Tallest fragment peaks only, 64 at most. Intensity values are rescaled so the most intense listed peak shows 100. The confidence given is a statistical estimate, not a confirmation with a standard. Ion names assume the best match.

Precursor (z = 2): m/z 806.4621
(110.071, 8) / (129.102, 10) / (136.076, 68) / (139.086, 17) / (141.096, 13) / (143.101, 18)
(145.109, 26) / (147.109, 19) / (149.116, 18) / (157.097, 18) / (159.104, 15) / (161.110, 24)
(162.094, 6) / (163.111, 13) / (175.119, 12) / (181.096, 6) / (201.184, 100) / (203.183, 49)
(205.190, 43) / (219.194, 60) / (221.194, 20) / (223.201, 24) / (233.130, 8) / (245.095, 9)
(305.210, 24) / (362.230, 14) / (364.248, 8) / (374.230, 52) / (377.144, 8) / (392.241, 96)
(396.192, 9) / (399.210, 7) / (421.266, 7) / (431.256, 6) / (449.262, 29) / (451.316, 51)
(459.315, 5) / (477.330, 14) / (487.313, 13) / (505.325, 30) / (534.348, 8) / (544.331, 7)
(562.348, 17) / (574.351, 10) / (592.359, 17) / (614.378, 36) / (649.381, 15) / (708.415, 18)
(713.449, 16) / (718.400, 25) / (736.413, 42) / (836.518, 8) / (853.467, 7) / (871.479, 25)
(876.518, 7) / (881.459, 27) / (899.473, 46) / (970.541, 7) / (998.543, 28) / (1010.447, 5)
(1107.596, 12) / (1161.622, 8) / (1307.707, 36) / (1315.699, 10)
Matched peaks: immonium Y at 136.08, whole tag at 305.21, a1 at 364.25, b1 at 392.24, y1 at 451.32, a2 at 477.33, b2-H2O at 487.31, b2 at 505.33, b3-H2O at 574.35, b3 at 592.36, y2 at 614.38, b4 at 649.38, a5 at 708.42, y3 at 713.45, b5-H2O at 718.40, b5 at 736.41, a6 at 871.48, y4 at 876.52, b6-H2O at 881.46, b6 at 899.47, b7 at 998.54, y7 at 1107.60
Likeliest peptide: [iTRAQ8plex]-SISGSYVYK[iTRAQ8plex]
Reliability: secure
Modified residues: an iTRAQ 8-plex tag on the N-terminus and an iTRAQ 8-plex tag on K9
Elemental formula: C60[13C]14H118N16[15N]2O21
Monoisotopic mass: 1610.9129 Da
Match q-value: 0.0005
Protein match: Rab GDP dissociation inhibitor (PTTT1_LOCUS21044, A0A8J9S678)
Measured neutral mass: 1610.910 Da

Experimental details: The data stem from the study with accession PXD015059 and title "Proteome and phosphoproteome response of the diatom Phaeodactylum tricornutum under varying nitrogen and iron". The sample derives from Phaeodactylum tricornutum. Digestion protease: trypsin. Instrument: LTQ Orbitrap Velos.